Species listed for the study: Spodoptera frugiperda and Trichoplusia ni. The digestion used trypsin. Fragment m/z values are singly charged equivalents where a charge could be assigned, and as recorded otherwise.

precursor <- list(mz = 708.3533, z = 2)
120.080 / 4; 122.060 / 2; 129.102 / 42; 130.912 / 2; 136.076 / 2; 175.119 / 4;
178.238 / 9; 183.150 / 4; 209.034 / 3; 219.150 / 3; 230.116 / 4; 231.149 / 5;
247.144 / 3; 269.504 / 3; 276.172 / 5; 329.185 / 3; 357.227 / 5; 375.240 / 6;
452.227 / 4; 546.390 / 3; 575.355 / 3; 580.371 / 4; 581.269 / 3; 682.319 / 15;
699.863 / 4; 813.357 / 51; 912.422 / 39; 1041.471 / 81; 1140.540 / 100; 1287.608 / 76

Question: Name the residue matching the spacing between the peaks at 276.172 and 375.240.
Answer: The difference is 99.068, which corresponds to valine (V), residue mass 99.068.

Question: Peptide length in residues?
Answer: Number of residues: 11.

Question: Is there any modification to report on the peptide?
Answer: Modifications to report: none.

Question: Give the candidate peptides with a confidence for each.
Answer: KFVEVMTEYNR - very high, 99%

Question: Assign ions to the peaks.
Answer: 175.119 -> y1, 452.227 -> y3, 581.269 -> y4, 682.319 -> y5, 813.357 -> y6, 912.422 -> y7, 1041.471 -> y8, 1140.540 -> y9, 1287.608 -> y10, 276.172 -> b2, 375.240 -> b3, 357.227 -> b3-H2O, 219.150 -> internal FV-CO, 247.144 -> internal FV, 120.080 -> imm. F, 136.076 -> imm. Y

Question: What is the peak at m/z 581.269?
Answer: m/z 581.269 is identified as y4, representing the last 4 residues (EYNR), charge 1+.

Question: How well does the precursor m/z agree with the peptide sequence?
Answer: Using the theoretical m/z of 708.3530, one obtains an error of +0.4 ppm.

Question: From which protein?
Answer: Syntaxin-1A isoform X1 (LOC118267189, A0A9R0EJ21, Spodoptera frugiperda), residues 129 to 139; it is shared, with other genes numbering 2.